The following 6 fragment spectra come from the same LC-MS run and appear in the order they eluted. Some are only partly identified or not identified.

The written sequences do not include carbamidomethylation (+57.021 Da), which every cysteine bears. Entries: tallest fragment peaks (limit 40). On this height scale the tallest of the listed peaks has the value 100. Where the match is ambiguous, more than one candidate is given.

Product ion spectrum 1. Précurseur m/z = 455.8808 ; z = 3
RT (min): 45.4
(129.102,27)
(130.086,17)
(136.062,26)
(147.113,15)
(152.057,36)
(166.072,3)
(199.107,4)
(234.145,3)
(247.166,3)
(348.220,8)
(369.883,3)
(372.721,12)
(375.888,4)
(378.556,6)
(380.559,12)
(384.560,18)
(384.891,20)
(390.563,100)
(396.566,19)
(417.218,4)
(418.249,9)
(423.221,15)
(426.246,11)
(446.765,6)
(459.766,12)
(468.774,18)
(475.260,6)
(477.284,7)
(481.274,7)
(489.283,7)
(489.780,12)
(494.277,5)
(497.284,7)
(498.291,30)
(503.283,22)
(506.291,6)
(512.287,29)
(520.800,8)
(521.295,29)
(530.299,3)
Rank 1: RLSS[+79.9663]LRAS[+79.9663]TSK - tentative; alternatively RLS[+79.9663]SLRAS[+79.9663]TSK - speculative; alternatively RLSS[+79.9663]LRAST[+79.9663]SK - speculative; alternatively RLS[+79.9663]SLRAST[+79.9663]SK - speculative
Annotation, taking the likeliest candidate: [(129.10, "y1-H2O"), (130.09, "y1-NH3"), (147.11, "y1"), (234.15, "y2"), (348.22, "b6-H3PO4²⁺"), (372.72, "y7-H3PO4²⁺"), (423.22, "parent-H3PO4³⁺"), (426.25, "b4-H3PO4"), (475.26, "y5-H3PO4")]

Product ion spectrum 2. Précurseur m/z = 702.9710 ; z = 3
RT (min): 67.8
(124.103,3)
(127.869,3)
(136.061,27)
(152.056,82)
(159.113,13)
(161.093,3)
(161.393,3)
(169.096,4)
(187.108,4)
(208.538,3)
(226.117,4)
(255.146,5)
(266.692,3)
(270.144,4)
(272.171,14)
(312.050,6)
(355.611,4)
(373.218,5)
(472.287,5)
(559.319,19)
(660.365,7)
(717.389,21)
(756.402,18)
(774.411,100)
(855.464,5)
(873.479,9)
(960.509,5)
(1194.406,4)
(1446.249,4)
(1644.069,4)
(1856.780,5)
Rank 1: TS[+79.9663]STCSNESLSVGGTSVTPR - speculative; alternatively TSSTCSNES[+79.9663]LSVGGTSVTPR - speculative; alternatively T[+79.9663]SSTCSNESLSVGGTSVTPR - speculative; alternatively TSS[+79.9663]TCSNESLSVGGTSVTPR - speculative
Annotation, taking the likeliest candidate: [(159.11, "internal-SV-CO"), (169.10, "internal-SV-H2O"), (187.11, "internal-SV"), (255.15, "y2-NH3"), (272.17, "y2"), (373.22, "y3"), (472.29, "y4"), (559.32, "y5"), (660.37, "y6"), (717.39, "y7"), (756.40, "y8-H2O"), (774.41, "y8"), (855.46, "y9-H2O"), (873.48, "y9"), (960.51, "y10")]

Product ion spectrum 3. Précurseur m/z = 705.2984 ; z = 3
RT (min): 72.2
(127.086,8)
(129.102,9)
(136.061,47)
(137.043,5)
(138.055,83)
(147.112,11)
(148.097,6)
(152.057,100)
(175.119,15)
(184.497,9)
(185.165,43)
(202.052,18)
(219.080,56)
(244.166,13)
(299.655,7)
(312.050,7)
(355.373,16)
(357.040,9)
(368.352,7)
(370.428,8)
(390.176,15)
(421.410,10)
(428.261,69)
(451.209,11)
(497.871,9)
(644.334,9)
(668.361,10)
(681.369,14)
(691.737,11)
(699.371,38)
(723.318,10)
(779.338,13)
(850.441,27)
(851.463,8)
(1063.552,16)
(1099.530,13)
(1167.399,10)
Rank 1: AM[+15.9949]VS[+79.9663]PFHSPPSTPSS[+79.9663]PGVR - tentative; alternatively AM[+15.9949]VSPFHS[+79.9663]PPSTPSS[+79.9663]PGVR - speculative; alternatively AM[+15.9949]VS[+79.9663]PFHSPPSTPS[+79.9663]SPGVR - speculative
Annotation, taking the likeliest candidate: [(175.12, "y1"), (219.08, "b2"), (390.18, "y7²⁺"), (428.26, "y4"), (681.37, "y7-H3PO4"), (779.34, "y7"), (1063.55, "y11-H3PO4")]

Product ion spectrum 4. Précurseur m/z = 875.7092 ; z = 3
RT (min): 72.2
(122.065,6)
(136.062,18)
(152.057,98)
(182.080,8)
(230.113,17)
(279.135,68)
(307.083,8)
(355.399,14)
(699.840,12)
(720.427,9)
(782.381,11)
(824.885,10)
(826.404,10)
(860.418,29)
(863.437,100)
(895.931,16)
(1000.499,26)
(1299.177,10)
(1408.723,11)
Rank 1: TQS[+79.9663]S[+79.9663]ASLAASYAAQQHPQAAASYR - speculative; alternatively TQS[+79.9663]SAS[+79.9663]LAASYAAQQHPQAAASYR - speculative; alternatively TQSS[+79.9663]AS[+79.9663]LAASYAAQQHPQAAASYR - speculative
Protein: RNA-binding protein 14 (RBM14, Q96PK6)
Annotation, taking the likeliest candidate: [(230.11, "b2"), (699.84, "y13²⁺"), (824.89, "y15²⁺"), (860.42, "y16²⁺"), (863.44, "y8"), (895.93, "y17²⁺"), (1000.50, "y9")]

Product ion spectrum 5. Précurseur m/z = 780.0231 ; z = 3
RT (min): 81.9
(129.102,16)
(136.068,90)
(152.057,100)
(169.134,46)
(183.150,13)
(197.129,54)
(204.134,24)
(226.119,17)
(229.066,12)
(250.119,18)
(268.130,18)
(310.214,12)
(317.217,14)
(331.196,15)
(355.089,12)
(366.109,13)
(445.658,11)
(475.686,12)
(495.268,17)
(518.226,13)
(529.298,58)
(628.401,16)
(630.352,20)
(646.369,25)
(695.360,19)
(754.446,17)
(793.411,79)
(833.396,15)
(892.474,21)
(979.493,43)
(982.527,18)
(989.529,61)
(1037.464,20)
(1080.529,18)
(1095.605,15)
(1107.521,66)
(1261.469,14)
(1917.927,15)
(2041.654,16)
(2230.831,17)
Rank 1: YSPTSPTYS[+79.9663]PTSPVYTPTSPK - speculative; alternatively YSPTS[+79.9663]PTYSPTSPVYTPTSPK - speculative; alternatively YSPTSPTYSPTS[+79.9663]PVYTPTSPK - speculative; alternatively YS[+79.9663]PTSPTYSPTSPVYTPTSPK - speculative
Annotation, taking the likeliest candidate: [(129.10, "y1-H2O"), (331.20, "y3"), (366.11, "internal-S[+79.9663]PT"), (495.27, "y9²⁺"), (518.23, "b5-H2O"), (529.30, "y5"), (630.35, "y6"), (793.41, "y7"), (892.47, "y8"), (989.53, "y9")]

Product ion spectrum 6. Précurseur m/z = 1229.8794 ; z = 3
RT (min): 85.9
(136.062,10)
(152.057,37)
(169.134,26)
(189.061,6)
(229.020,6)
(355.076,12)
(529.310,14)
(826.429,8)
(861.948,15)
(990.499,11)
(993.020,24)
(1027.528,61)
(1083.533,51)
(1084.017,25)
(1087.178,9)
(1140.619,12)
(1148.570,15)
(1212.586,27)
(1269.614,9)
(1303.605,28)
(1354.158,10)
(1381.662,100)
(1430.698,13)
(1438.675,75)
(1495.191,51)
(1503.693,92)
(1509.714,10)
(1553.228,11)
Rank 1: ENSGPVENGVS[+79.9663]DQEGEEQAREPELPCGLAPAVSR - good
Theoretical neutral mass: 3686.6156 Da
Share of listed intensity explained: 37%
Protein: Gem-associated protein 5 (GEMIN5, Q8TEQ6)
Order taken from the database: E1-S11, D12-E14, G15-E16, E17-Q18, R20-E23, P25-A29, P30-R34
Annotation: [(529.31, "y5"), (826.43, "y15²⁺"), (861.95, "y16²⁺"), (990.50, "y18²⁺"), (1027.53, "y10"), (1083.53, "y20²⁺"), (1140.62, "y11"), (1269.61, "y23²⁺"), (1503.69, "y28-H3PO4²⁺"), (1553.23, "y29-H3PO4²⁺")]

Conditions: The sample material stems from Homo sapiens. Recorded for this sample: strain: Nalm-6; material: leukaemia cells isolated from co-culture; health: acute lymphoblastic leukaemia; medium: RPMI 1640 with 10% FBS; extract: phosphopeptides (TiO2 enrichment). Proteins were proteolysed with trypsin. What were the spectra measured on? Q Exactive.